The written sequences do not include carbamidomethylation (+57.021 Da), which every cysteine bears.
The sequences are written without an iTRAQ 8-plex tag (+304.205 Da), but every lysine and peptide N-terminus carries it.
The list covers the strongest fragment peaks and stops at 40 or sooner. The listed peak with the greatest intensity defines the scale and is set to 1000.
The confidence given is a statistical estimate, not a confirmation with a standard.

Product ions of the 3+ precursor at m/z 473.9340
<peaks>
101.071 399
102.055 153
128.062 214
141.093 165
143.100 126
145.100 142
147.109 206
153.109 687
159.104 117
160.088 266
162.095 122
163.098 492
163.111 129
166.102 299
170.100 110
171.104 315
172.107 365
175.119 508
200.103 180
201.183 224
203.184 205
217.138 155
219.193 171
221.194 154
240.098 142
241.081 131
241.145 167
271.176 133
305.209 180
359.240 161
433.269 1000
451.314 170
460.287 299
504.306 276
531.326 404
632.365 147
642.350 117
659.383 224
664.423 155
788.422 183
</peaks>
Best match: QAQEQATALR - 0.99
Theoretical neutral mass: 1418.7784 Da | Precursor mass error: +1.2 ppm | Explained intensity: 41% | Bond coverage: 8 of 9 | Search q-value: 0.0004 | Protein: Gas vesicle protein C (gvpC, B0JPL0) | Measured neutral mass: 1418.780 Da | Residues the ladder does not order: A8-L9
Fragment matches: 101.071: imm Q, 102.055: imm E, 175.119: y1, 271.176: y2-NH3, 359.240: y3, 433.269: b1, 460.287: y4, 504.306: b2, 531.326: y5, 632.365: b3, 642.350: y6-NH3, 659.383: y6, 788.422: y7

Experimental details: The biological source of the sample is Microcystis aeruginosa. Sample conditions: strain: FACHB-905; material: cells; medium: BG-11 with varied phosphorus; time: 7 days; mixed conditions: phosphorus 5.4 mg/L (2 replicates), 0.054 mg/L (3 replicates), 0 mg/L (3 replicates); fraction: SCX fraction 5. Proteolysis was carried out with trypsin. Measured on Q Exactive HF (HCD).